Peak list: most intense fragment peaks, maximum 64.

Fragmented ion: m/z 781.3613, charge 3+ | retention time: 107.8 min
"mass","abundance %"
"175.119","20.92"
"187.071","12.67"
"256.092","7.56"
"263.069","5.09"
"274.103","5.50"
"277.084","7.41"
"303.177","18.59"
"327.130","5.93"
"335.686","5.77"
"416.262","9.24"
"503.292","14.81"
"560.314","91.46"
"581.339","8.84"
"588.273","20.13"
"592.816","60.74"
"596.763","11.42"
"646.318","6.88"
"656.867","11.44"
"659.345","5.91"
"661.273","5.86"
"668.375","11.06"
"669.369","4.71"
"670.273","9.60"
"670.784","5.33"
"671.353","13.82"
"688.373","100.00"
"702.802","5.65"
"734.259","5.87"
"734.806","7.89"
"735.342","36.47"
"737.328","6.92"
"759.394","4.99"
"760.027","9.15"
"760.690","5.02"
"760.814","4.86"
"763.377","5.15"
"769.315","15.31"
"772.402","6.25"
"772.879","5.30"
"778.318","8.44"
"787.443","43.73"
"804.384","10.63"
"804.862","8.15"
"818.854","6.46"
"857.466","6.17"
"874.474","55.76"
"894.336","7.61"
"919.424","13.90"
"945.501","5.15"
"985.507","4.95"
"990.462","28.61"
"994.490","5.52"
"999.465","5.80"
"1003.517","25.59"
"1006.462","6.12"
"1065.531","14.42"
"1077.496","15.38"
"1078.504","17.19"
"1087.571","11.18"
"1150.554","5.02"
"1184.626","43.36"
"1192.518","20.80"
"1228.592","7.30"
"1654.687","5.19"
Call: ADSASRFPSASDM[Oxidation]ESVQGSIQR (0.99)
Modifications: oxidation on M13 | Formula: C94H152N30O38S | Theoretical neutral mass: 2341.0605 Da | Cleavages seen: 18 of 21 | Peptide ends: one end was not made by the enzyme | Residues the ladder does not order: A1-D2, S5-R6, P8-S9
Marked peaks: y1 at 175.12, b2 at 187.07, b3-H2O at 256.09, internal DM[Oxidation] at 263.07, b3 at 274.10, internal M[Oxidation]E at 277.08, y2 at 303.18, b4-H2O at 327.13, y6-H2O²⁺ at 335.69, y3 at 416.26, y4 at 503.29, y5 at 560.31, b6 at 588.27, b12²⁺ at 596.76, b13-H2O²⁺ at 661.27, y6-NH3 at 671.35, y6 at 688.37, b14²⁺ at 734.81, b7 at 735.34, precursor-CH4SO³⁺ at 760.03, b15-H2O²⁺ at 769.32, b15²⁺ at 778.32, y7 at 787.44, b16-H2O²⁺ at 818.85, y8 at 874.47, b9 at 919.42, y9-H2O at 985.51, b10 at 990.46, y18²⁺ at 999.47, y9 at 1003.52, b11 at 1077.50, y20²⁺ at 1078.50, y10 at 1150.55, b12 at 1192.52, b16 at 1654.69

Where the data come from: The peptides result from digestion with trypsin. Mass spectrometer Q Exactive, fragmentation HCD.